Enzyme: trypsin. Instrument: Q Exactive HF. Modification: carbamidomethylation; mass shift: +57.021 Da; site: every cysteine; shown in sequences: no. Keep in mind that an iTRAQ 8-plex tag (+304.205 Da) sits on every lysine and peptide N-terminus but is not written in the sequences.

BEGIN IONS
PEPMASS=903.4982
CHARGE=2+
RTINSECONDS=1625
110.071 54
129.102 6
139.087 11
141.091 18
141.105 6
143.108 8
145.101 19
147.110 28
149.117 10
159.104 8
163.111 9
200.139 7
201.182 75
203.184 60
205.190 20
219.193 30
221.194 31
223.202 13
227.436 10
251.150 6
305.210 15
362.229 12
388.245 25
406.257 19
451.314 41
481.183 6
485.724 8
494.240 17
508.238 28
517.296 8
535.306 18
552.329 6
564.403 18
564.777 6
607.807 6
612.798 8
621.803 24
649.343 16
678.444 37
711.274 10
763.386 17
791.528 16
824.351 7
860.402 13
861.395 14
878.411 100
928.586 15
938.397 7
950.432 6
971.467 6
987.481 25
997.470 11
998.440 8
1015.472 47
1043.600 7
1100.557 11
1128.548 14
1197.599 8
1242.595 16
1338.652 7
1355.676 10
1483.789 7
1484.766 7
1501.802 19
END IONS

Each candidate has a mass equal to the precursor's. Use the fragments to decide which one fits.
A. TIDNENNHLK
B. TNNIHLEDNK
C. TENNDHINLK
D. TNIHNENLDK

C fits best. Compare the matched b and y ions: 6 for A, 3 for B, 18 for C and 3 for D.

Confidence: 99%
Fragment ions: 878.411 = b5+, 110.071 = imm H, 1015.472 = b6+, 451.314 = y1+, 678.444 = y3+, 508.238 = b6++, 987.481 = a6+, 621.803 = b8++, 406.257 = b1+, 564.403 = y2+, 535.306 = b2+, 763.386 = b4+, 791.528 = y4+, 649.343 = b3+, 1242.595 = b8+, 305.210 = cleaved tag, 928.586 = y5+, 861.395 = b5-NH3+, 1128.548 = b7+, 860.402 = b5-H2O+, 1100.557 = a7+, 997.470 = b6-H2O+, 1355.676 = b9+, 998.440 = b6-NH3+, 612.798 = b8-H2O++, 517.296 = b2-H2O+, 1043.600 = y6+, 1338.652 = b9-NH3+, 251.150 = int. HI, 564.777 = b7++